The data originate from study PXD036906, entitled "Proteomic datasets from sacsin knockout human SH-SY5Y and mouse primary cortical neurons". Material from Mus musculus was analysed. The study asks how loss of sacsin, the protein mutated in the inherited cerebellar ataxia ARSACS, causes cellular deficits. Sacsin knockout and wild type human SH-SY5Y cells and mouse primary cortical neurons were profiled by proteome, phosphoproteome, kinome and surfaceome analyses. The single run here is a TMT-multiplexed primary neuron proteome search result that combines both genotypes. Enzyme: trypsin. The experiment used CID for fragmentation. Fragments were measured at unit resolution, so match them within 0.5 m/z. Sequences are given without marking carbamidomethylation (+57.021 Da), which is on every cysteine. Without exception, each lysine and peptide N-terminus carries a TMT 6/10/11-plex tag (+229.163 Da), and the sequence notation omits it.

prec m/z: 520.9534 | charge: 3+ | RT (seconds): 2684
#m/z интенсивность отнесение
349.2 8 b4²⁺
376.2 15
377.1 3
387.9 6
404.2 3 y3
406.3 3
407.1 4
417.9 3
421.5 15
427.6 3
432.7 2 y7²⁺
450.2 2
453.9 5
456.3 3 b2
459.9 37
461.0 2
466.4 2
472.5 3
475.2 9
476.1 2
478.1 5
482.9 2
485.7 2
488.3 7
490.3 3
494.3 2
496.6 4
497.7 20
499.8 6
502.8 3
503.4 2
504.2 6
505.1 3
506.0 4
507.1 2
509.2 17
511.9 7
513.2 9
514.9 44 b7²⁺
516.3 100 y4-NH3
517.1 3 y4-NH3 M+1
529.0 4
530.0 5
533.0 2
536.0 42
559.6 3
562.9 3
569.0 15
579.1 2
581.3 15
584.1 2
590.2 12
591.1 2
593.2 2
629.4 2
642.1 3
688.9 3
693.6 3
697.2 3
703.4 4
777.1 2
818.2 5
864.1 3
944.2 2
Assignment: ILIQSDEETQR, 0.90
PTMs: only the fixed ones
Calculated mass: 1559.8358 Da
Share of listed intensity explained: 31%
Bond coverage: 4 of 10
Source protein: Uracil phosphoribosyltransferase homolog (Uprt, B1AVZ0)
Residues: 208-218
Order not shown by the fragments: I1-L2, I3-Q4, S5-E7, T9-R11